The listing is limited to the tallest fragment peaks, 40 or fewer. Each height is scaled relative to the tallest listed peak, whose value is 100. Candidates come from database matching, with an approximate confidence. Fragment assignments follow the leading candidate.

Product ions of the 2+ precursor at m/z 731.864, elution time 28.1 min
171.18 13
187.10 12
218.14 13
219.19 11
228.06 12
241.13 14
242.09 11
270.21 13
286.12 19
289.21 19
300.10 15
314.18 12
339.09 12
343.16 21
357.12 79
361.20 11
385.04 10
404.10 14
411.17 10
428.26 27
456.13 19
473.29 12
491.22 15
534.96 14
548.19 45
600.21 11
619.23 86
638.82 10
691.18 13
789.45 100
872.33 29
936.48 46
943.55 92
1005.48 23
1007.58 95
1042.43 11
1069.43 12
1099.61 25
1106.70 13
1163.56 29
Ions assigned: 218.14: y2 | 289.21: y3 | 404.10: y4 | 491.22: y5 | 548.19: y6 | 619.23: y7 | 789.45: y9 | 936.48: y10 | 1007.58: y11 | 1106.70: y12 | 1163.56: y13 | 638.82: y14(2+) | 187.10: b2 | 300.10: b3 | 357.12: b4 | 456.13: b5 | 473.29: y5-18 | 339.09: b4-18 | 428.26: a5
Call: ADIGVAM[Oxidation]GIAGSDAAK, probability 0.99
Mods: oxidation on M7
Chemical formula: C60H103N17O23S
Monoisotopic mass: 1461.7133 Da
Intensity explained: 63%
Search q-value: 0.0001
Protein's organism: Homo sapiens
Measured neutral mass: 1461.713 Da

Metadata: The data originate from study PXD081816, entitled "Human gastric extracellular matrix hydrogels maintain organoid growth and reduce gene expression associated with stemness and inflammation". Sample species: Homo sapiens. The study develops a hydrogel from decellularized human gastric tissue (hgECM) as a growth matrix for human gastric organoids, comparing it with Matrigel. Proteomics profiled decellularized gastric tissue and matched hgECM hydrogels from three donors to define their composition. Experimental condition: clinical group: normal; extract: chloroform/methanol precipitated protein, tryptic digest. The proteins underwent trypsin digestion. MS instrument: Orbitrap Eclipse. The fragment scans are low resolution (about ±0.5 m/z).